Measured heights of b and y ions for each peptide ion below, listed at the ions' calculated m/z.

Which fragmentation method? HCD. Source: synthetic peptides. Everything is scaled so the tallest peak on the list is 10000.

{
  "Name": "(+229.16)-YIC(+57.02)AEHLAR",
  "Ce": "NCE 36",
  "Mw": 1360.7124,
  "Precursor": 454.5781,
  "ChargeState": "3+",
  "peaks": {"175.119": [5601, "y1+"], "246.156": [4500, "y2+"], "248.653": [5298, "y4++"], "313.174": [200, "y5++"], "348.693": [200, "y6++"], "359.240": [9399, "y3+"], "393.234": [9702, "b1+"], "428.708": [600, "y7++"], "485.250": [200, "y8++"], "496.299": [9502, "y4+"], "502.247": [1100, "b6++"], "506.318": [10000, "b2+"], "625.342": [3201, "y5+"], "666.348": [6699, "b3+"], "696.379": [2900, "y6+"], "737.385": [4099, "b4+"], "856.409": [2400, "y7+"], "866.428": [3999, "b5+"], "969.493": [700, "y8+"]}
}

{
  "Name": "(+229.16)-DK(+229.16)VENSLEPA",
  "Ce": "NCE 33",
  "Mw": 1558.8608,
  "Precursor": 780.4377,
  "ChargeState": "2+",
  "peaks": {"187.108": [10000, "y2+"], "316.150": [100, "y3+"], "345.197": [1000, "b1+"], "522.808": [3000, "b5++"], "566.324": [8999, "b6++"], "622.866": [4099, "b7++"], "687.387": [7100, "b8++"], "702.455": [400, "b2+"], "735.914": [300, "b9++"], "801.523": [300, "b3+"], "930.566": [300, "b4+"], "1044.609": [400, "b5+"], "1131.641": [500, "b6+"], "1215.678": [100, "y9+"], "1244.725": [400, "b7+"], "1373.768": [800, "b8+"]}
}

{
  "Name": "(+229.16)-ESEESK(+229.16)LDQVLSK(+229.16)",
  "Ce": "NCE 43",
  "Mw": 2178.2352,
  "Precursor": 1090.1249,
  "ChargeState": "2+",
  "peaks": {"359.213": [10000, "b1+"], "376.276": [8799, "y1+"], "446.245": [6699, "b2+"], "463.308": [8398, "y2+"], "574.814": [1000, "b6++"], "575.287": [8599, "b3+"], "576.392": [6201, "y3+"], "675.460": [1300, "y4+"], "688.869": [6001, "b8++"], "704.330": [8501, "b4+"], "752.898": [1100, "b9++"], "791.362": [5000, "b5+"], "802.433": [2800, "b10++"], "803.519": [2300, "y5+"], "1148.620": [3301, "b6+"], "1261.704": [1100, "b7+"], "1376.731": [7202, "b8+"], "1504.790": [1801, "b9+"]}
}

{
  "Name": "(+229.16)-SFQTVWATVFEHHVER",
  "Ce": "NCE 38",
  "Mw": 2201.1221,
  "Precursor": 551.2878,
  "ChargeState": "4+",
  "peaks": {"175.119": [4199, "y1+"], "270.648": [1000, "y4++"], "304.162": [1500, "y2+"], "317.202": [3501, "b1+"], "339.178": [3101, "y5++"], "403.230": [2300, "y3+"], "403.699": [400, "y6++"], "464.271": [7900, "b2+"], "477.233": [2800, "y7++"], "526.767": [1600, "y8++"], "540.289": [6499, "y4+"], "577.291": [1400, "y9++"], "592.329": [10000, "b3+"], "612.810": [1700, "y10++"], "677.348": [6602, "y5+"], "693.377": [10000, "b4+"], "705.849": [500, "y11++"], "792.445": [3000, "b5+"], "806.390": [3799, "y6+"], "953.459": [8198, "y7+"], "1052.527": [2600, "y8+"], "1153.575": [2500, "y9+"], "1224.612": [1100, "y10+"], "1410.691": [200, "y11+"]}
}

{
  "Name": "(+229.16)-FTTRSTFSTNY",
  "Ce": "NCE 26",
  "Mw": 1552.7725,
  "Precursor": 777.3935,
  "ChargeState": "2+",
  "peaks": {"182.081": [400, "y1+"], "296.124": [1899, "y2+"], "377.239": [1899, "b1+"], "397.172": [300, "y3+"], "411.737": [500, "b5++"], "462.261": [600, "b6++"], "478.286": [700, "b2+"], "484.204": [400, "y4+"], "535.795": [800, "b7++"], "579.311": [1500, "b8++"], "629.835": [2500, "b9++"], "686.857": [10000, "b10++"], "735.435": [600, "b4+"], "923.515": [400, "b6+"], "975.453": [300, "y8+"], "1070.583": [1100, "b7+"], "1076.501": [900, "y9+"], "1157.615": [900, "b8+"], "1177.548": [2500, "y10+"], "1258.663": [1000, "b9+"]}
}

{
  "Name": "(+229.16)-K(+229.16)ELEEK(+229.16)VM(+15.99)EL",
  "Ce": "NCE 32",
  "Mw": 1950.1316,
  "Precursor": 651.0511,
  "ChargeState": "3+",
  "peaks": {"132.102": [385, "y1+"], "294.218": [1923, "b1++"], "358.739": [9803, "b2++"], "408.180": [2500, "y3+"], "415.281": [5192, "b3++"], "479.802": [10000, "b4++"], "507.248": [769, "y4+"], "544.324": [5770, "b5++"], "587.428": [769, "b1+"], "722.953": [4615, "b6++"], "772.487": [3462, "b7++"], "846.004": [769, "b8++"], "864.506": [961, "y5+"], "993.549": [1154, "y6+"], "1122.591": [961, "y7+"], "1235.675": [769, "y8+"]}
}

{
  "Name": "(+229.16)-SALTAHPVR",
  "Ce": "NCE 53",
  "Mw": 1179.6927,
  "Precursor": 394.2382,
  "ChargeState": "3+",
  "peaks": {"175.119": [7500, "y1+"], "274.187": [1200, "y2+"], "317.202": [10000, "b1+"], "371.240": [3601, "y3+"], "501.323": [3401, "b3+"], "508.299": [100, "y4+"], "579.336": [100, "y5+"], "602.371": [500, "b4+"]}
}

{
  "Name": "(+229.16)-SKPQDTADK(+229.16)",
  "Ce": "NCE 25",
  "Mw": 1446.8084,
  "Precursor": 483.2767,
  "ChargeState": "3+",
  "peaks": {"332.197": [200, "y4++"], "335.708": [400, "b4++"], "376.276": [1600, "y1+"], "393.221": [200, "b5++"], "443.745": [1200, "b6++"], "445.297": [10000, "b2+"], "453.740": [200, "y6++"], "479.264": [1000, "b7++"], "491.303": [2900, "y2+"], "502.267": [9199, "y7++"], "562.340": [2100, "y3+"], "663.387": [1200, "y4+"], "670.409": [300, "b4+"], "778.414": [1801, "y5+"], "785.435": [300, "b5+"], "906.473": [200, "y6+"]}
}

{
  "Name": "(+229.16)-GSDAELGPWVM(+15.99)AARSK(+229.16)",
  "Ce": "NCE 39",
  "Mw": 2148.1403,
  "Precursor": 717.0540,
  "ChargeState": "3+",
  "peaks": {"287.192": [1200, "b1+"], "310.208": [500, "y3++"], "345.727": [900, "y4++"], "374.224": [1000, "b2+"], "376.276": [3201, "y1+"], "381.245": [1600, "y5++"], "463.308": [3401, "y2+"], "489.251": [10000, "b3+"], "560.288": [1700, "b4+"], "645.863": [300, "y9++"], "689.330": [7998, "b5+"], "730.916": [600, "y11++"], "761.483": [900, "y5+"], "802.414": [4099, "b6+"], "830.956": [900, "y13++"], "859.436": [6899, "b7+"], "908.518": [300, "y6+"], "931.985": [300, "y15++"], "956.489": [1400, "b8+"], "1142.568": [900, "b9+"], "1773.879": [300, "b15+"]}
}

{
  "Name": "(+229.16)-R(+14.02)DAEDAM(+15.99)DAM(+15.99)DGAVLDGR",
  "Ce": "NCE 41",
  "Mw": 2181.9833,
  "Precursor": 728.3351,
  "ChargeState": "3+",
  "peaks": {"175.119": [1200, "y1+"], "232.140": [10000, "y2+"], "258.161": [1300, "b2++"], "347.167": [1100, "y3+"], "358.200": [1400, "b4++"], "415.714": [9502, "b5++"], "451.232": [2000, "b6++"], "460.251": [1200, "y4+"], "515.314": [400, "b2+"], "524.750": [700, "b7++"], "559.320": [1300, "y5+"], "568.256": [400, "y11++"], "582.264": [2700, "b8++"], "617.782": [500, "b9++"], "630.357": [800, "y6+"], "687.378": [5698, "y7+"], "715.394": [500, "b4+"], "802.405": [2200, "y8+"], "830.421": [2600, "b5+"], "901.458": [1200, "b6+"], "949.441": [500, "y9+"]}
}